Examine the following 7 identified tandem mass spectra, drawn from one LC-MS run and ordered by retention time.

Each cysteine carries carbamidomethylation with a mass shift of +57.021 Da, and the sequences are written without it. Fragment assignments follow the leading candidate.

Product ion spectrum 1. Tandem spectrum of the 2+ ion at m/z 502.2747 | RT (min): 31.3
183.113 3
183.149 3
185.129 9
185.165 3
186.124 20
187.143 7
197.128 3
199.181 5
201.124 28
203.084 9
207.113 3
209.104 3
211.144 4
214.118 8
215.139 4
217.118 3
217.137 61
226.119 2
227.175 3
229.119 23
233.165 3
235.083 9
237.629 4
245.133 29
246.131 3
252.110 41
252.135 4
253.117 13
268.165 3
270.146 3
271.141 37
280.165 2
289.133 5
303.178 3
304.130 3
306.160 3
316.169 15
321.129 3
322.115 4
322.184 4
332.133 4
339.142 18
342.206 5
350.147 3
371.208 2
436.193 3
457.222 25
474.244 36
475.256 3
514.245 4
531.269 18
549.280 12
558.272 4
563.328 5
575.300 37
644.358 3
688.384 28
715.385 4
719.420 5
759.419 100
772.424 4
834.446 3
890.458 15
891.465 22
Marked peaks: y2 (306.16), y4²⁺ (237.63), y5 (575.30), y6 (688.38), y7 (759.42), y8 (890.46), b2 (245.13), b3 (316.17), y2-NH3 (289.13), y4-NH3 (457.22), y4-NH3²⁺ (229.12), y5-NH3 (558.27), y7-H2O²⁺ (371.21), a2 (217.14), internal AI (185.13), internal IT-CO (187.14), internal IT-H2O (197.13), internal MA (203.08), internal IT (215.14), internal TPA-H2O (252.14), internal TPA (270.15)
Likeliest peptide: LMAITPAMR - 99%
Order not shown by the fragments: P6-A7, M8-R9

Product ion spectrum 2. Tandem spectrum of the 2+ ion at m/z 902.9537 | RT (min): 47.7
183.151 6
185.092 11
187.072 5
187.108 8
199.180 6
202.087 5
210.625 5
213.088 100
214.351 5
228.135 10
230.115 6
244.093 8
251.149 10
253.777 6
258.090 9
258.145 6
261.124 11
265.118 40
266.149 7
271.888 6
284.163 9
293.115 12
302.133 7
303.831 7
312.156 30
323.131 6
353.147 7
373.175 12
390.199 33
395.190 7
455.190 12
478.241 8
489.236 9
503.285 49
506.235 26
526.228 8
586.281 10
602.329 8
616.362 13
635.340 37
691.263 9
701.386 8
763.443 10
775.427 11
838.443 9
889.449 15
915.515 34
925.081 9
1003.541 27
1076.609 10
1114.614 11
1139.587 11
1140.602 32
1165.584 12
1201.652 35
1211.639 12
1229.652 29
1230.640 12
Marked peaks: y3 (390.20), y4 (503.29), y5 (616.36), y8 (915.52), y10 (1114.61), y11 (1201.65), b2 (293.12), y2-H2O (258.15), y3-NH3 (373.18), a2 (265.12), internal DVS (302.13), internal PDV (312.16)
Likeliest peptide: YEPDVSAQGELILNEK - 90%
Order not shown by the fragments: Y1-E2, P3-V5, A7-Q8, G9-L11, N14-K16

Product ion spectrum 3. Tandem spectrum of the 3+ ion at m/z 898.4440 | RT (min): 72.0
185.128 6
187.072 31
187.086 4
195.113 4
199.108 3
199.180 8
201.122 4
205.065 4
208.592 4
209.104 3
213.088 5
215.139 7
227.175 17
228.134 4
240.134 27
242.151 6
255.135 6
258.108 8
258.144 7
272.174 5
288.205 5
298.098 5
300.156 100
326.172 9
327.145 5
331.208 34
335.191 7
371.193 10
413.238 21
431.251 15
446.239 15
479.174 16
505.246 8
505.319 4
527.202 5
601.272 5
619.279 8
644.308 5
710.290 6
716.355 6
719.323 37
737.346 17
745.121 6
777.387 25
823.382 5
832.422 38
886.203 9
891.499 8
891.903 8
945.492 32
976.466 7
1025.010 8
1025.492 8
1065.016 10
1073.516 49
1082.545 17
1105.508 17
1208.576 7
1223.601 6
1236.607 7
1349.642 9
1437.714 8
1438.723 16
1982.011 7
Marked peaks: y3 (331.21), y4 (446.24), y7 (719.32), y8 (832.42), y9 (945.49), y10 (1082.55), y21²⁺ (1105.51), b2 (187.07), b3 (300.16), b4 (413.24), y6-H2O (644.31), y15-CH4SO (1437.71), y21-CH4SO²⁺ (1073.52), internal AL (185.13), internal PP (195.11), internal LL-CO (199.18), internal AH (209.10), internal LL (227.18), internal QE (258.11)
Likeliest peptide: DALLAPPAWQEGGSM(ox)AHLLGTDDVGR - 90%
Order not shown by the fragments: D1-A2, P6-A16, G20-D22, V24-R26

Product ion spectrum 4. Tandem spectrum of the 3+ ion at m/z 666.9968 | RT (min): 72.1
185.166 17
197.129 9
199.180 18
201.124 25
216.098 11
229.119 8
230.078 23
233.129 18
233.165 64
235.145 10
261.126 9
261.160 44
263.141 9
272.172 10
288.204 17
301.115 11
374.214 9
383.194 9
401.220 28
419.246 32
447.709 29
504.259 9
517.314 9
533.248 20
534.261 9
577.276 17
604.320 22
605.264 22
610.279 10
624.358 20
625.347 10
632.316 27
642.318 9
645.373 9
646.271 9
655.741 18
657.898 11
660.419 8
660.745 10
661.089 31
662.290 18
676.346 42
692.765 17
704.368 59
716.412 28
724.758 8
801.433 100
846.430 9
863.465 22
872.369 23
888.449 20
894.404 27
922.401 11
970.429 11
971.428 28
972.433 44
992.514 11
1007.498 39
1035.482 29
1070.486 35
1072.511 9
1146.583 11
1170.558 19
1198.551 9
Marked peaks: y3 (419.25), y4 (534.26), y6 (704.37), y7 (801.43), y7²⁺ (401.22), b6 (662.29), b8 (922.40), b9 (1035.48), b10 (1198.55), a8 (894.40), a9 (1007.50), a10 (1170.56), internal PGLD (383.19)
Likeliest peptide: FGEGRDPYLYPGLDIMR - 90%
Order not shown by the fragments: F1-D6, P7-Y8, G12-L13, I15-R17

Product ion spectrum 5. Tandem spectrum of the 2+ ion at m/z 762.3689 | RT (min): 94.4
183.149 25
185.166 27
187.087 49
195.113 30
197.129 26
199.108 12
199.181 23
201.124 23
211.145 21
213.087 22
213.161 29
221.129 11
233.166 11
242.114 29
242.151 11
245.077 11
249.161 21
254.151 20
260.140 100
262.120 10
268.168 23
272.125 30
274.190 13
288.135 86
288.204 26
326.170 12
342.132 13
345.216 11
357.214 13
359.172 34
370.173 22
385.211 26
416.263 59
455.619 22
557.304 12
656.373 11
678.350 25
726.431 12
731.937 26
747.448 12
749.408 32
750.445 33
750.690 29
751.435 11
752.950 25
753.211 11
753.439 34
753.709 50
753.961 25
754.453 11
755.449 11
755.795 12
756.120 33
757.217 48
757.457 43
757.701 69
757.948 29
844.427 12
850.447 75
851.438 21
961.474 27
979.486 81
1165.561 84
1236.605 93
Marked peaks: y2 (288.20), y3 (416.26), y7 (850.45), y8 (979.49), y9 (1165.56), y10 (1236.61), b2 (288.14), b3 (359.17), y8-H2O (961.47), a2 (260.14)
Likeliest peptide: TWAWETAFDQIR - 99%
Order not shown by the fragments: T1-W2, T6-D9, I11-R12

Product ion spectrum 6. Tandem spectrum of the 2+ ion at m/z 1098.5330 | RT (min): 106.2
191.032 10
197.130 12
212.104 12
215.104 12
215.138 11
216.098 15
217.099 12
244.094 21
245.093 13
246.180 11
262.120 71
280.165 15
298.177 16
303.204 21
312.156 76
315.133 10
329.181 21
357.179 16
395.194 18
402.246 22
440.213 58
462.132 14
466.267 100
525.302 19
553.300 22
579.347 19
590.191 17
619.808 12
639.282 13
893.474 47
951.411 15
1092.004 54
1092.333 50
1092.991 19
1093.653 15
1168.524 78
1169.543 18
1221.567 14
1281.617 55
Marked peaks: y2 (246.18), y3 (303.20), y4 (466.27), y5 (579.35), y8 (893.47), y10 (1168.52), y11 (1281.62), b2 (262.12), b2-NH3 (245.09), internal TPV-H2O (280.17), internal TPV (298.18), internal PVD (312.16), internal DQL (357.18), internal PVDQ (440.21), internal CDGE (462.13), internal PVDQL (553.30)
Likeliest peptide: FNTPVDQLLCDGEQIYGVK - 90%
Order not shown by the fragments: F1-N2, T3-L8, C10-D11, G12-Q14, V18-K19

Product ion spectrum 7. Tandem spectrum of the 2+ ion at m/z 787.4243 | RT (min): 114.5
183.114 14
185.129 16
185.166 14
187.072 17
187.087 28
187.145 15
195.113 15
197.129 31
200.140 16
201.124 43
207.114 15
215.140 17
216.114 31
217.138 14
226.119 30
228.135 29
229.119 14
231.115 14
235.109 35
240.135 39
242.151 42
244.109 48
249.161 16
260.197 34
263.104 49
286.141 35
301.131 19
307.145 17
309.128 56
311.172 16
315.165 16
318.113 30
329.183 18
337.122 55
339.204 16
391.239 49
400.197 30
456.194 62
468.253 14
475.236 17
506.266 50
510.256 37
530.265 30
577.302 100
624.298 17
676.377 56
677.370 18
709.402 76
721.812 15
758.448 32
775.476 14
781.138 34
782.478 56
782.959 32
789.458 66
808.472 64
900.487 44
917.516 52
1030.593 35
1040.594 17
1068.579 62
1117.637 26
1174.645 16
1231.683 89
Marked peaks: y2 (260.20), y3 (391.24), y4 (506.27), y5 (577.30), y6 (676.38), y7 (789.46), y8 (917.52), y9 (1030.59), y10 (1117.64), y11 (1174.65), y12 (1231.68), b4 (400.20), b11 (1068.58), y8-NH3 (900.49), a11 (1040.59), internal VAD (286.14), internal GWG (301.13), internal SLQ-H2O (311.17), internal GGSL (315.17), internal ADM (318.11), internal SLQ (329.18)
Likeliest peptide: VGWGGSLQLVADMIK - 99%
Order not shown by the fragments: V1-W3, I14-K15

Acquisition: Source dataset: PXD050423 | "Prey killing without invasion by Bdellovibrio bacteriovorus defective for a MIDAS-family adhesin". The peptides result from digestion with trypsin. Fragmentation by HCD; spectra measured on Q Exactive.